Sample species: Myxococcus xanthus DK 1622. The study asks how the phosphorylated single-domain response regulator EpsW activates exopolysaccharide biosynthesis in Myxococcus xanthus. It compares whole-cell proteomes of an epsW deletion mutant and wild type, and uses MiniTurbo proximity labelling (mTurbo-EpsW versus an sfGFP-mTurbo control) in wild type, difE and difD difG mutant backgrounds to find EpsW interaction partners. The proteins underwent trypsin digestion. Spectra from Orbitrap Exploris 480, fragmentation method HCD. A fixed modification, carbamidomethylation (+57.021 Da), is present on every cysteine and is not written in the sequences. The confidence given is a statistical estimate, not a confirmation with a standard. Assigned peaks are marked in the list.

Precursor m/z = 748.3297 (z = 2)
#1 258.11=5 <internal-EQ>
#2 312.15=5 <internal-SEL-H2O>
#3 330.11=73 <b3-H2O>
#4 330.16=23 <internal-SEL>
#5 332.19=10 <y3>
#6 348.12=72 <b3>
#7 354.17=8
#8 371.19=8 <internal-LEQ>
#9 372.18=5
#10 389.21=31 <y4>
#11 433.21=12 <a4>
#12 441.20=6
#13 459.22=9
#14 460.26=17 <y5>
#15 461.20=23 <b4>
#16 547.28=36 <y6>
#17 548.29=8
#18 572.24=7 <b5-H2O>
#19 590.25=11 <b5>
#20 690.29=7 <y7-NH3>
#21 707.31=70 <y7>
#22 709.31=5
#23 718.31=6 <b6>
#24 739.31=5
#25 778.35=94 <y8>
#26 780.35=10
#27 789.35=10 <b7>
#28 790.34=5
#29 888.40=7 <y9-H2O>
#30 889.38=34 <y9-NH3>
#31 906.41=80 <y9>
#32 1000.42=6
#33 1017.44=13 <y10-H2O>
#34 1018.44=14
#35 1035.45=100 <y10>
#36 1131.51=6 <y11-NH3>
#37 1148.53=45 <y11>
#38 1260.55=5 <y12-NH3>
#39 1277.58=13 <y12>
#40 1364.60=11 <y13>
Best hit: MSELEQACSAGNAK
Confidence: almost certain, 99%
Other candidates: none
Molecular formula: C58H98N18O24S2
Mass error: +0.4 ppm
Explained intensity: 91%
Bond coverage: 11 of 13
From protein: Dipeptidyl-peptidase (MXAN_3774, Q1D5W7)
Protein positions: 163-176
Organism: Myxococcus xanthus